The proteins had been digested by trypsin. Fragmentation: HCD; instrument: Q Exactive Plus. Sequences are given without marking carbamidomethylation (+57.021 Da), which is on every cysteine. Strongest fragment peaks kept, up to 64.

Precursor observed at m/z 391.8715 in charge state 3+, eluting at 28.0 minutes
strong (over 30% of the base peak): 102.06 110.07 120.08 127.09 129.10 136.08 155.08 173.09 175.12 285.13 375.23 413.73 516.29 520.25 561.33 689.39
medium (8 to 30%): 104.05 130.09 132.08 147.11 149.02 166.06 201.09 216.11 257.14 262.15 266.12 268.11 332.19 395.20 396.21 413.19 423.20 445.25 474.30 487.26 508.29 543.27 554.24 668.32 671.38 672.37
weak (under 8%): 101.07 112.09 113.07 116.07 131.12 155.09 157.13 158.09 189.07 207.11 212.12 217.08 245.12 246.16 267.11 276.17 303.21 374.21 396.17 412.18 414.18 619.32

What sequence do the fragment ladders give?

With a charge of 3+, the precursor at m/z 391.8715 amounts to 1172.593 Da as a neutral molecule.

The y series is read from the C-terminus and starts from water plus a proton (19.018):
y1 175.12: +156.10 = R
y2 262.15: +87.03 = S
y3 375.23: +113.08 = L/I
y4 474.30: +99.07 = V
y5 561.33: +87.03 = S
y6 689.39: +128.06 = Q
The last y ion falls 484.21 short of MH+, which corresponds to an unread stretch

Partial sequence: [484.21 Da]QSVLSR. L = Leu or Ile.

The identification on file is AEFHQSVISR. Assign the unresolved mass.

AEFH accounts for the 484.21 gap (calc. 484.207).
Its calculated mass is 1172.594 Da, and the precursor gives 1172.593.

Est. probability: 99%
Identified fragments:
imm(Q): 101.07
imm(E): 102.06
imm(H): 110.07
imm(R-NH3): 112.09
imm(F): 120.08
y1-NH3: 158.09
a2: 173.09
y1: 175.12
b2: 201.09
y2-NH3: 245.12
int. FH-CO: 257.14
y2: 262.15
int. HQ: 266.12
int. FH: 285.13
y3: 375.23
int. EFH-H2O: 396.17
int. FHQ: 413.19
y7++: 413.73
int. EFH: 414.18
y4: 474.30
y8++: 487.26
y9-NH3++: 543.27
y5: 561.33
y6-H2O: 671.38
y6-NH3: 672.37
y6: 689.39